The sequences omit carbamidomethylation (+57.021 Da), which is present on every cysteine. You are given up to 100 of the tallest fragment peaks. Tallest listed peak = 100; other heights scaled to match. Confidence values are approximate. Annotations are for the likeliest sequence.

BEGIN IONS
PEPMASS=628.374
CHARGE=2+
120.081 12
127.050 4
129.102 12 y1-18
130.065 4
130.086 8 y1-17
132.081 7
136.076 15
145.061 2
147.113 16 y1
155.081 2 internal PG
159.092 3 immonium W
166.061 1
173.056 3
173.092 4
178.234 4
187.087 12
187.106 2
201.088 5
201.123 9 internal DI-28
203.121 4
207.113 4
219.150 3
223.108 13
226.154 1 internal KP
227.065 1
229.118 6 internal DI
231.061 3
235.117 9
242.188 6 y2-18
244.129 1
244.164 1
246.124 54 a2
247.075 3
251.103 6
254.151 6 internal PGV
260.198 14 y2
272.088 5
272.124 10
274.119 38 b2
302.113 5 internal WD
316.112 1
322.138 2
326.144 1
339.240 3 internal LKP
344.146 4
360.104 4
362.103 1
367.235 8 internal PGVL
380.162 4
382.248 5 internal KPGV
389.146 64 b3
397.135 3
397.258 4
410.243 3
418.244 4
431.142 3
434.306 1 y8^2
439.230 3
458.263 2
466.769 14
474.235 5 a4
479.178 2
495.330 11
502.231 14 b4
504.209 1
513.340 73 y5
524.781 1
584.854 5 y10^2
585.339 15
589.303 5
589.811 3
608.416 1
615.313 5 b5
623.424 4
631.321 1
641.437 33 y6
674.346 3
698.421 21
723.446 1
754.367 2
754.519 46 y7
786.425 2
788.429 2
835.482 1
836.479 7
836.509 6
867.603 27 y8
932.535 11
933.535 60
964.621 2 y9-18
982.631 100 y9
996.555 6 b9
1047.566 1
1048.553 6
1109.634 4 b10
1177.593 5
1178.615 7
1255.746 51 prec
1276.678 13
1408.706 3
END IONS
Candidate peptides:
- SWDILKPGVLK, secure
Share of listed intensity explained: 62%
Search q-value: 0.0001

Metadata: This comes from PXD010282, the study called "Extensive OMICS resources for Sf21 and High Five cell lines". The study covers Spodoptera frugiperda and Trichoplusia ni. Recorded for this sample: strain: High Five; material: cells; extract: tryptic peptides, high pH reversed-phase prefractionated; method: MaxQuant Andromeda peak list, HCD FTMS. The digestion used trypsin. Fragment m/z values are singly charged equivalents where a charge could be assigned, and as recorded otherwise.